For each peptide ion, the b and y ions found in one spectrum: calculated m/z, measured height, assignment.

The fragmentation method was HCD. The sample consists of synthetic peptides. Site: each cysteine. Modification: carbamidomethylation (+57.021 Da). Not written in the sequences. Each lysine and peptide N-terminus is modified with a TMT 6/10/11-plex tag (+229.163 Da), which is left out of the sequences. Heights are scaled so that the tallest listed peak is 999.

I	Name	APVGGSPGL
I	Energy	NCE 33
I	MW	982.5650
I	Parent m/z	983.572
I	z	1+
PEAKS
* 286.18 -> 450 "y3",
* 301.21 -> 999 "b1",
* 373.21 -> 90 "y4",
* 398.26 -> 170 "b2",
* 487.25 -> 50 "y6",
* 497.33 -> 390 "b3",
* 554.35 -> 240 "b4",
* 586.32 -> 30 "y7",
* 611.37 -> 380 "b5",
* 683.37 -> 589 "y8",
* 698.40 -> 909 "b6",
* 852.48 -> 80 "b8"
//

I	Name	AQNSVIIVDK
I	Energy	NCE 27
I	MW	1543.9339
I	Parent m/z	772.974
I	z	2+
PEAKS
* 301.21 -> 170 "b1",
* 376.28 -> 999 "y1",
* 429.27 -> 140 "b2",
* 491.30 -> 190 "y2",
* 543.31 -> 90 "b3",
* 590.37 -> 220 "y3",
* 630.34 -> 120 "b4",
* 703.46 -> 250 "y4",
* 729.41 -> 310 "b5",
* 816.54 -> 230 "y5",
* 842.49 -> 250 "b6",
* 915.61 -> 70 "y6",
* 955.58 -> 210 "b7",
* 1002.64 -> 80 "y7",
* 1054.65 -> 140 "b8",
* 1116.68 -> 90 "y8",
* 1169.67 -> 500 "b9",
* 1244.74 -> 60 "y9"
//

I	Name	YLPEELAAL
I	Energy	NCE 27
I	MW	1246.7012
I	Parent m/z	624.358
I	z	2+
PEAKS
* 132.10 -> 50 "y1",
* 203.14 -> 200 "y2",
* 274.18 -> 30 "y3",
* 506.32 -> 110 "b2",
* 732.41 -> 110 "b4",
* 861.46 -> 999 "b5",
* 974.54 -> 190 "b6",
* 1045.58 -> 190 "b7",
* 1116.61 -> 40 "b8"
//

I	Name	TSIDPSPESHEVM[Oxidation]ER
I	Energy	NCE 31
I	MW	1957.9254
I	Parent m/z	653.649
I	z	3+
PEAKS
* 175.12 -> 40 "y1",
* 408.69 -> 95 "y6++",
* 418.25 -> 27 "b2",
* 451.20 -> 13 "y3",
* 452.20 -> 149 "y7++",
* 531.33 -> 67 "b3",
* 550.27 -> 54 "y4",
* 565.25 -> 580 "y9++",
* 608.77 -> 54 "y10++",
* 646.36 -> 999 "b4",
* 657.29 -> 500 "y11++",
* 679.31 -> 95 "y5",
* 705.34 -> 54 "b11++",
* 816.37 -> 95 "y6",
* 830.45 -> 283 "b6",
* 892.91 -> 13 "b14++",
* 903.40 -> 81 "y7",
* 1032.44 -> 40 "y8",
* 1056.54 -> 54 "b8",
* 1129.49 -> 135 "y9",
* 1143.57 -> 27 "b9",
* 1216.53 -> 13 "y10"
//

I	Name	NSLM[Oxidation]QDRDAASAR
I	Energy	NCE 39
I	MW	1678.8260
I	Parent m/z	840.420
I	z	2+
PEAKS
* 175.12 -> 517 "y1",
* 246.16 -> 56 "y2",
* 333.19 -> 34 "y3",
* 344.21 -> 191 "b1",
* 373.70 -> 67 "y7++",
* 404.23 -> 45 "y4",
* 431.25 -> 213 "b2",
* 475.26 -> 999 "y5",
* 495.24 -> 67 "y9++",
* 544.33 -> 180 "b3",
* 590.29 -> 270 "y6",
* 717.85 -> 34 "b11++",
* 746.39 -> 270 "y7",
* 934.45 -> 56 "b6"
//

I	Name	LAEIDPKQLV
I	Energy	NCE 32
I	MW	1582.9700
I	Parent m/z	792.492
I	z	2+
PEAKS
* 343.25 -> 210 "b1",
* 414.29 -> 110 "b2",
* 543.33 -> 170 "b3",
* 613.38 -> 100 "b7++",
* 656.42 -> 100 "b4",
* 677.41 -> 230 "b8++",
* 716.49 -> 20 "y4",
* 733.95 -> 310 "b9++",
* 771.45 -> 939 "b5",
* 813.54 -> 999 "y5",
* 928.57 -> 70 "y6",
* 1041.65 -> 60 "y7",
* 1170.69 -> 50 "y8",
* 1241.73 -> 90 "y9"
//